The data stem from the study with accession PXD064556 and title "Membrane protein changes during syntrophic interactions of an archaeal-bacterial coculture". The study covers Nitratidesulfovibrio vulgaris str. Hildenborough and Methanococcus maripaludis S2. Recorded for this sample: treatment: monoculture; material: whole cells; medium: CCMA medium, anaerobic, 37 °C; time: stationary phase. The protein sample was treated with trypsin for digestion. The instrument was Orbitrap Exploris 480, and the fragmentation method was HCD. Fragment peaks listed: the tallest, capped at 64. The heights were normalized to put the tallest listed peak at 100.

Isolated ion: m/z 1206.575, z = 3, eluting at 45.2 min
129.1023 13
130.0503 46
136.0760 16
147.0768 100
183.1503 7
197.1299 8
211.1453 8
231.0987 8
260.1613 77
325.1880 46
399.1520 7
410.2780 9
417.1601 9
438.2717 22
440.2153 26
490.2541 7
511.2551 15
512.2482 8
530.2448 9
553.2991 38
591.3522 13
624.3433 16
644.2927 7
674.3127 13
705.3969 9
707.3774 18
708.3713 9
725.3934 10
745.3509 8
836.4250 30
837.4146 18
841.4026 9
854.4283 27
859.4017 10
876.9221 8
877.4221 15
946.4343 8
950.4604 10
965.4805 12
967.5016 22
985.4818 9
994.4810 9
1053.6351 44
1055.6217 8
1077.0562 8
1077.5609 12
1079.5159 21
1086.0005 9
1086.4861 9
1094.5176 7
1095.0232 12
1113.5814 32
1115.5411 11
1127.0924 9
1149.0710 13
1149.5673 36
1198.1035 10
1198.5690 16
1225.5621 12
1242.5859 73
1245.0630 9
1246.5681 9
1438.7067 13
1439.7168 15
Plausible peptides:
  KLYSVNMENYPVQDAYANSWMPINIDATEIQ (prob. 0.90)
Modified residues: none
Elemental formula: C161H241N39O52S2
Bonds covered: 13 of 30
Protein: Tungsten containing formylmethanofuran dehydrogenase, subunit A (fwdA, Q6LXU8)
Residues whose order the peaks leave open: K1-V5, M7-E8, P11-V12, Q13-D14, Y16-S19, W20-M21, P22-A27, T28-E29
Explained peaks:
- y1 +Q, 147.08
- y2 +I, 260.16
- y4 +TE, 490.25
- y10, 1113.58
- b5, 591.35
- b6 +N, 705.40
- b8 +ME, 965.48
- b9 +N, 1079.52
- b10 +Y, 1242.59
- b12 +PV, 1438.71
- b14++ +QD, 841.40
- b15++ +A, 876.92
- b19++, 1094.52
- y1-NH3, 130.05
- b10-NH3, 1225.56
- b19-NH3++, 1086.00
- internal PI-CO, 183.15
- internal PV, 197.13
- internal PI, 211.15
- internal TE, 231.10
- internal PVQ, 325.19
- internal DATE, 417.16
- internal PINI, 438.27
- internal PVQD, 440.22
- internal PVQDA, 511.26
- internal PINID, 553.30
- internal PVQDAY, 674.31
- immonium Y, 136.08
- b15++ M+1, 877.42
- b19++ M+1, 1095.02
- b12 M+1, 1439.72